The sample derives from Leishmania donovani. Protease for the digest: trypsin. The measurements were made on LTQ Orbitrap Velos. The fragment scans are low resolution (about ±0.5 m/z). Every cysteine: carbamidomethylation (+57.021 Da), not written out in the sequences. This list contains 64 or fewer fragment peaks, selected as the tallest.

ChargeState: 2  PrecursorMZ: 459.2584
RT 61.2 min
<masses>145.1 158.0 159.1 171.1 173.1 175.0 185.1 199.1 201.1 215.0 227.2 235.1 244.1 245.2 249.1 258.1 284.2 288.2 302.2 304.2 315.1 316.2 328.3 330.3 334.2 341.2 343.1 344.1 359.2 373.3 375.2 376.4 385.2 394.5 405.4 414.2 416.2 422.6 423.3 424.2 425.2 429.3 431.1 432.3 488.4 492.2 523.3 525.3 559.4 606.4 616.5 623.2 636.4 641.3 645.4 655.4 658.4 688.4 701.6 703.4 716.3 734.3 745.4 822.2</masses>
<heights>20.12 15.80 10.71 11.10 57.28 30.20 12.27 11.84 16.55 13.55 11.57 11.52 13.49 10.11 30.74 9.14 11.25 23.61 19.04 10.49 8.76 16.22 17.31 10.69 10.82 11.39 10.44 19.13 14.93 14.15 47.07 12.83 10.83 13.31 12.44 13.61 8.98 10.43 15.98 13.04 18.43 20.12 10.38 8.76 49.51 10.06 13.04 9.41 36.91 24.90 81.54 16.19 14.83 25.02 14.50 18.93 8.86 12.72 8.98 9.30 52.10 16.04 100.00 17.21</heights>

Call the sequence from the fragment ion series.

Converting the precursor at m/z 459.2584 (2+) to neutral mass gives 916.502 Da.

The y ladder begins at 19.018 (water plus a proton) and is read from the C-terminus:
y1 175.0: +156.0 = R
y2 288.2: +113.2 = L/I
y3 375.2: +87.0 = S
y4 488.4: +113.2 = L/I
y5 559.4: +71.0 = A
y6 616.5: +57.1 = G
y7 745.4: +128.9 = E
Last y -> MH+ (whole peptide): 172.1 = a gap that may be A + T, or D + G (this step gives no order)

b series, N-terminal end first, starting from the mass of a proton (1.007):
b2 173.1: +172.1 = a gap that may be A + T, or D + G (this step gives no order)
b3 302.2: +129.1 = E
b4 359.2: +57.0 = G

These singly charged ions give only part of the sequence: [172.1]EGALSLR. Leu and Ile weigh the same, so both are written L.

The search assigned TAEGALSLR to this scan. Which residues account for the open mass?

TA accounts for the 172.1 gap (calc. 172.085).
Total: 916.498 Da calculated, 916.502 Da from the precursor.

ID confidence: 0.99
Peak assignments: a2 (145.1) | b2 (173.1) | y1 (175.0) | b3-H2O (284.2) | y2 (288.2) | b3 (302.2) | b4-H2O (341.2) | b4 (359.2) | y7 2+ (373.3) | y3 (375.2) | y4 (488.4) | b6-H2O (525.3) | y5 (559.4) | y6 (616.5) | y7 (745.4)